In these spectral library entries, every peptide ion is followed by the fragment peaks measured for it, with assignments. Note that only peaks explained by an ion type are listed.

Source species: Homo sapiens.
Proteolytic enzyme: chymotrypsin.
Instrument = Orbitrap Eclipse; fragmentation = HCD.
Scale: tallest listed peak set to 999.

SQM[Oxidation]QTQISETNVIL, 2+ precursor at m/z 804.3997
216.098	956	b2
245.186	602	y2
315.166	327	internal TNV
363.133	272	b3
491.193	366	b4
574.233	267	b5-H2O
592.242	421	b5
702.287	386	b6-H2O
720.302	526	b6
815.372	337	b7-H2O
816.364	310	b7-NH3
833.384	999	b7
Assignment confidence: firm, 99%

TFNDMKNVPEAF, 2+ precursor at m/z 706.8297
120.080	528	imm(F)
166.086	591	y1
199.108	176	internal PE-CO
214.119	115	internal NV
221.128	999	a2
227.102	561	internal PE
237.123	266	y2
249.124	193	b2
298.140	374	internal PEA
463.220	399	y4
478.195	185	b4
834.356	133	b7-NH3
851.378	179	b7
933.423	119	b8-NH3
934.429	135	b8-NH3 M+1
950.442	380	b8
Assignment confidence: firm, 99%